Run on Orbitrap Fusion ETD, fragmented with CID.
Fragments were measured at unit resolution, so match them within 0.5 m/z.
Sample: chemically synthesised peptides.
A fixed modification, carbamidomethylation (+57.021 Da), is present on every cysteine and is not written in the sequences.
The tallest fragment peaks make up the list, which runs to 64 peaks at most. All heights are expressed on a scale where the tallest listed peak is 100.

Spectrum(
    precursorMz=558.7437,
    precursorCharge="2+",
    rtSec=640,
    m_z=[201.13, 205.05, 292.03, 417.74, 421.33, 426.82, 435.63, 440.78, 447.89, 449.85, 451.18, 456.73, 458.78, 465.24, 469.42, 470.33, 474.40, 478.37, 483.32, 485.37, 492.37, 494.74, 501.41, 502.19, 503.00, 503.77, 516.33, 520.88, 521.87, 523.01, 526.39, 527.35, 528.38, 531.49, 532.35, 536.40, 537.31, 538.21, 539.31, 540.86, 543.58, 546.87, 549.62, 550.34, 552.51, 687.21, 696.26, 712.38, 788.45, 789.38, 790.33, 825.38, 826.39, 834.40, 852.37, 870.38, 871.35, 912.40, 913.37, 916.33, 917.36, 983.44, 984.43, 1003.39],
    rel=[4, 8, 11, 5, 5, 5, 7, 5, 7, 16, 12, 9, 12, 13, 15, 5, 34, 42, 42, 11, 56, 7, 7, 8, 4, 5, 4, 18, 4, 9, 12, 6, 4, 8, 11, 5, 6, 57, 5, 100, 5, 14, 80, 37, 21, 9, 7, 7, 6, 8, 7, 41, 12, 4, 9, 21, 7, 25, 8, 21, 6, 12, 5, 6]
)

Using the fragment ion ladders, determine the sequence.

Given a precursor m/z of 558.7437 and a charge of 2+, the neutral mass equals 1115.473 Da.

y ions: C-terminus first, starting mass water plus a proton (19.018):
y(n) 205.05: +186.03 = possibly W, or A + D, or E + G, or S + V (order not shown)
y(n) 292.03: +86.98 = S
y(n) 687.21: +395.18 = an unresolved gap
y(n) 916.33: +229.12 = possibly D + N, or K/Q + T (order not shown)
y(n) 1003.39: +87.06 = S
Mass difference, last y ion to MH+: 113.09 = L/I

Series: b; read from: N-terminus; start: a proton (1.007):
b2 201.13: +200.12 = possibly A + E, or L/I + S, or T + V (order not shown)
b(n) 696.26: +495.13 = an unresolved gap
b(n) 825.38: +129.12 = E
b(n) 912.40: +87.02 = S
b(n) 983.44: +71.04 = A
How far from the last b ion to MH+ minus water? 115.03 = D

From b 696.26, y 687.21 and the neutral mass: 265.98 = possibly E + H (order not shown)

The steps fix LS(229.12 Da)(265.98 Da)ESAD, where a mass stands for residues that they leave open. Mass does not tell L from I, so L stands for either.

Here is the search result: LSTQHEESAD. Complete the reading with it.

229.12 Da is TQ, whose residues add up to 229.106.
265.98 Da is HE, whose residues add up to 266.102.
The whole peptide comes to 1115.473 Da, against 1115.473 measured.

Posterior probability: 99%
Fragment annotation:
205.05 y(2)+
292.03 y(3)+
687.21 y(6)+
916.33 y(8)+
458.78 y(8)++
1003.39 y(9)+
502.19 y(9)++
201.13 b(2)+
696.26 b(6)+
825.38 b(7)+
912.40 b(8)+
456.73 b(8)++
983.44 b(9)+
492.37 b(9)++
449.85 y(8)-H2O++
549.62 p-H2O++
826.39 b(7)+ iso1
913.37 b(8)+ iso1
917.36 y(8)+ iso1
984.43 b(9)+ iso1